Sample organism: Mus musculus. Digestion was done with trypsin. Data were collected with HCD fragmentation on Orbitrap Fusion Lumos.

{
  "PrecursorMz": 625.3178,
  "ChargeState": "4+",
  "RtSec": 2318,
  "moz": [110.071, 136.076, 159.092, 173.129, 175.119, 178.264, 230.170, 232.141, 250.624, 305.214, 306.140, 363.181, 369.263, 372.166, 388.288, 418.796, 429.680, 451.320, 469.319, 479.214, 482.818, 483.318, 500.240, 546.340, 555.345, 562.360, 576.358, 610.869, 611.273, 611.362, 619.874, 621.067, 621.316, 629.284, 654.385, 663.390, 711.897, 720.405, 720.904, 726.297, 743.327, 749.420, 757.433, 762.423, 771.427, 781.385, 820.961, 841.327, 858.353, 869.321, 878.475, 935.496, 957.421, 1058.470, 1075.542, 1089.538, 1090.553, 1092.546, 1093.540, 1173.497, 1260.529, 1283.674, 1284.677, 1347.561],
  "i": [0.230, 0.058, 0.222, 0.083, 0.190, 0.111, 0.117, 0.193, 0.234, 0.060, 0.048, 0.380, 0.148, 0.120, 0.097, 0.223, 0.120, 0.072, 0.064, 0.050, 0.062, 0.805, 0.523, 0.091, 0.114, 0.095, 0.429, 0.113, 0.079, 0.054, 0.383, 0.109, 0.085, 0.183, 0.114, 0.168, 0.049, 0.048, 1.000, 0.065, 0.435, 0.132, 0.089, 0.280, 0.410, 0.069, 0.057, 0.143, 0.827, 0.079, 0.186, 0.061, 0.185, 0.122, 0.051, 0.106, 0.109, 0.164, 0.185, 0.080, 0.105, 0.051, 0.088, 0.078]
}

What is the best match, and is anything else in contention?
(tmtpro)-K(tmtpro)VEWSSDTVDNEHMGR
Estimated confidence: 90%

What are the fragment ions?
110.071 imm H, 159.092 imm W, 175.119 y1+, 232.141 y2+, 250.624 y4++, 305.214 intact tag, 306.140 y5-H2O++, 363.181 y3+, 369.263 b1++, 372.166 y6++, 418.796 b2++, 429.680 y7++, 479.214 y8++, 483.318 b3++, 500.240 y4+, 576.358 b4++, 610.869 b5-H2O++, 611.273 y5-H2O+, 611.362 b5-NH3++, 619.874 b5++, 621.067 precursor-NH3++++, 621.316 precursor-NH3++++ M+1, 629.284 y5+, 654.385 b6-H2O++, 663.390 b6++, 711.897 b7-H2O++, 720.904 b7++, 726.297 y6-NH3+, 743.327 y6+, 762.423 b8-H2O++, 771.427 b8++, 820.961 b9++, 841.327 y7-NH3+, 858.353 y7+, 878.475 b10++, 935.496 b11++, 957.421 y8+, 1058.470 y9+, 1173.497 y10+, 1260.529 y11+, 1347.561 y12+

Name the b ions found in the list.
b1, b2, b3, b4, b5, b6, b7, b8, b9, b10 and b11.

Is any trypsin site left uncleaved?
It contains 1, located after K1.